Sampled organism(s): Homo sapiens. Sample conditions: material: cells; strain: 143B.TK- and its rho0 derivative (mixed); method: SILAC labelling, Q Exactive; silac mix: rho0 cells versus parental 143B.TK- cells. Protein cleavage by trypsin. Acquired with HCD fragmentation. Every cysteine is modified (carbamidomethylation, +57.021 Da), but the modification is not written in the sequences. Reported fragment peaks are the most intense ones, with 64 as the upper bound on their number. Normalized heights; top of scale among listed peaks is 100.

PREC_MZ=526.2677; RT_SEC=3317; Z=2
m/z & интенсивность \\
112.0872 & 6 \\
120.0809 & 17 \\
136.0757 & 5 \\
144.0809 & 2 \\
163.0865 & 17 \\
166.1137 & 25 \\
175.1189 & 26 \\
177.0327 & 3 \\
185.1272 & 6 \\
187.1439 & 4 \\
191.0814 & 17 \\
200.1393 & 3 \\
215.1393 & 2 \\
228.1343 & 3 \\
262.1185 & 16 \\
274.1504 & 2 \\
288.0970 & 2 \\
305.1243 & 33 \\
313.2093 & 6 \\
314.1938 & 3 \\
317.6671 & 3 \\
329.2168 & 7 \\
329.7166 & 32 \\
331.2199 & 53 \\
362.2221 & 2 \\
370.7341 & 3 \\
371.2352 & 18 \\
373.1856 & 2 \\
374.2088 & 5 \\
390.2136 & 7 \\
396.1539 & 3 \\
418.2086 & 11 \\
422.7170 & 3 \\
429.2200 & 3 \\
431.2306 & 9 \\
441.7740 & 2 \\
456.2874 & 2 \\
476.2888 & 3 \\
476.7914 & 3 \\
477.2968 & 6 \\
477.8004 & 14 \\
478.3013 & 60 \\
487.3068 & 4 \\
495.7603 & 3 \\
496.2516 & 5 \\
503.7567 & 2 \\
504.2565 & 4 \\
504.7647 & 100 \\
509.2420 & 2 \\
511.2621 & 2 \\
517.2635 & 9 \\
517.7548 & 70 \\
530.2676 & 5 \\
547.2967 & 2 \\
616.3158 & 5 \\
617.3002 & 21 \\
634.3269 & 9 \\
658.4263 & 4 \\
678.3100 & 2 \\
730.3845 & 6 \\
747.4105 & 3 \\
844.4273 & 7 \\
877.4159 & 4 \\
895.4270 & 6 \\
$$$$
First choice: (carb)-FNISTDRR - confident, 99%
Matched intensity: 51%
Bond coverage: 6 of 7
Protein: Cold shock domain-containing protein E1 (CSDE1, O75534)
Organism: Homo sapiens
Observed mass: 1050.521 Da
Order not shown by the fragments: T5-D6
Identified fragments: 112.0872 R-NH3 immonium, 120.0809 F immonium, 163.0865 a1, 175.1189 y1, 191.0814 b1, 200.1393 internal NI-CO, 228.1343 internal NI, 274.1504 y4++, 288.0970 b2-NH3, 305.1243 b2, 313.2093 y2-H2O, 314.1938 y2-NH3, 317.6671 y5++, 331.2199 y2, 373.1856 internal TDR, 374.2088 y6++, 390.2136 a3, 418.2086 b3, 422.7170 y7-NH3++, 429.2200 y3-NH3, 431.2306 y7++, 517.2635 precursor-H2O++, 517.7548 precursor-NH3++, 530.2676 y4-NH3, 547.2967 y4, 616.3158 y5-H2O, 617.3002 y5-NH3, 634.3269 y5, 730.3845 y6-NH3, 747.4105 y6, 844.4273 y7-NH3, 877.4159 b7